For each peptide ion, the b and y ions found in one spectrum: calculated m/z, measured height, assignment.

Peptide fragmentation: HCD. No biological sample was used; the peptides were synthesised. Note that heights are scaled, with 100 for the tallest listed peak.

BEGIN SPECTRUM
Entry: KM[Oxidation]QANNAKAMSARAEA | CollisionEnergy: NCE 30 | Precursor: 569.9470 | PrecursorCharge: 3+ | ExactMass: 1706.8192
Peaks
(934.477 21) y9
(806.383 100) y8
(790.369 47) y15++
(774.356 24) b7
(745.372 7) b14++
(735.345 56) y7
(716.852 32) y14++
(703.319 9) b6
(652.822 12) y13++
(604.305 32) y6
(552.768 8) b10++
(517.273 11) y5
(503.261 5) y10++
(487.248 25) b9++
(467.742 15) y9++
(352.163 11) b6++
(276.138 7) b2
END SPECTRUM

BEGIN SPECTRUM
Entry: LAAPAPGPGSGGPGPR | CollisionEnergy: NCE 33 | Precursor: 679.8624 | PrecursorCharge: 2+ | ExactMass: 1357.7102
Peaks
(1174.596 2) y14
(1103.559 14) y13
(1006.506 7) y12
(935.469 49) y11
(838.417 12) y10
(781.395 12) y9
(684.342 4) y8
(627.321 4) y7
(623.320 2) y15++
(587.802 11) y14++
(552.283 15) y13++
(540.289 3) y6
(503.757 9) y12++
(483.267 1) y5
(468.238 100) y11++
(424.255 5) b5
(419.712 7) y10++
(391.201 19) y9++
(353.218 8) b4
(329.193 2) y3
(272.172 1) y2
(256.166 8) b3
(185.128 20) b2
(175.119 7) y1
END SPECTRUM

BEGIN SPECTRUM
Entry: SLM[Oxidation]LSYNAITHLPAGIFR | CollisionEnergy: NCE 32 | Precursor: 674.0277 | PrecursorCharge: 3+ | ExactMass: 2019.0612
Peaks
(1309.738 4) y12
(1124.657 14) y10
(1011.573 44) y9
(910.526 43) y8
(836.962 56) y15++
(780.420 67) y14++
(773.467 24) y7
(736.904 23) y13++
(660.383 100) y6
(655.372 12) y12++
(598.351 7) y11++
(563.330 6) y5
(562.832 5) y10++
(506.290 10) y9++
(461.243 4) b4
(455.767 8) y8++
(348.159 31) b3
(201.123 24) b2
(175.119 7) y1
END SPECTRUM

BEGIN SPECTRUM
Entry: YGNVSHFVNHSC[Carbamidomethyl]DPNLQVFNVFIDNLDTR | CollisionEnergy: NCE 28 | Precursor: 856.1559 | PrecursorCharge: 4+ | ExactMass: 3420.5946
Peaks
(1353.680 8) y11
(1215.058 12) b21++
(1206.611 13) y10
(1165.524 15) b20++
(1108.503 8) b19++
(1092.568 14) y9
(1034.968 46) b18++
(993.500 100) y8
(985.434 74) b17++
(921.405 19) b16++
(864.863 35) b15++
(847.449 29) y14++
(846.432 45) y7
(810.375 41) b21+++
(777.352 6) b20+++
(759.315 13) b13++
(733.348 38) y6
(690.315 13) b18+++
(658.294 4) b6
(657.292 12) b17+++
(618.321 12) y5
(614.606 10) b16+++
(576.911 5) b15+++
(391.194 6) y3
(276.167 12) y2
(175.119 8) y1
END SPECTRUM

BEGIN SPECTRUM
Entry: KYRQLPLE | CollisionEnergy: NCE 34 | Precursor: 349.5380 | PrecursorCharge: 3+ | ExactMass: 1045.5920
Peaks
(786.462 3) b6
(689.409 23) b5
(576.325 11) b4
(450.277 5) b7++
(393.735 38) b6++
(345.208 75) b5++
(292.166 1) b2
(288.666 17) b4++
(261.145 3) y2
(224.637 2) b3++
(148.060 100) y1
END SPECTRUM

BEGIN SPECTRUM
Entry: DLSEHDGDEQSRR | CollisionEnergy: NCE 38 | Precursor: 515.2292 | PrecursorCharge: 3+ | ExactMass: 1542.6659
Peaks
(658.285 100) y11++
(614.769 17) y10++
(550.247 61) y9++
(481.718 60) y8++
(424.204 71) y7++
(338.180 42) y5++
(229.118 25) b2
(175.119 54) y1
END SPECTRUM

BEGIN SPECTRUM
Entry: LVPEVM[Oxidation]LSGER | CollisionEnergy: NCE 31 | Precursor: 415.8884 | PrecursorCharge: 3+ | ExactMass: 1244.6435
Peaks
(936.445 31) y8
(807.403 61) y7
(708.334 54) y6
(561.299 72) y5
(517.253 88) y9++
(448.215 48) y4
(404.205 9) y7++
(361.183 15) y3
(354.671 7) y6++
(304.162 47) y2
(213.160 56) b2
(175.119 100) y1
END SPECTRUM

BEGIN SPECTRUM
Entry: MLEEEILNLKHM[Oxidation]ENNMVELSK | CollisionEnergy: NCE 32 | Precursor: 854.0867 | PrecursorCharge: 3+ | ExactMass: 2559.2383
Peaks
(1588.782 4) y13
(1347.603 16) y11
(1215.106 4) y20++
(1210.544 9) y10
(1207.574 4) b20++
(1158.564 23) y19++
(1094.043 13) y18++
(1085.555 13) b9
(1063.509 11) y9
(1029.522 15) y17++
(972.471 4) b8
(965.000 14) y16++
(934.466 14) y8
(908.458 27) y15++
(851.916 17) y14++
(820.423 14) y7
(794.895 5) y13++
(745.344 11) b6
(738.353 9) y12++
(674.305 17) y11++
(632.260 19) b5
(575.340 15) y5
(503.217 16) b4
(476.271 44) y4
(374.174 37) b3
(347.229 39) y3
(245.132 100) b2
(234.145 47) y2
(147.113 20) y1
END SPECTRUM

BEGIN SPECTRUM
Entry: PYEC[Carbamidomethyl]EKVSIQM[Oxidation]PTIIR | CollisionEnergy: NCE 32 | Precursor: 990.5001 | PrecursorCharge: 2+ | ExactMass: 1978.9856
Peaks
(1301.761 18) y11
(1173.666 58) y10
(1074.598 100) y9
(906.403 67) b7
(807.334 57) b6
(679.239 29) b5
(599.388 57) y5
(550.197 31) b4
(390.166 56) b3
(261.123 24) b2
(175.119 15) y1
END SPECTRUM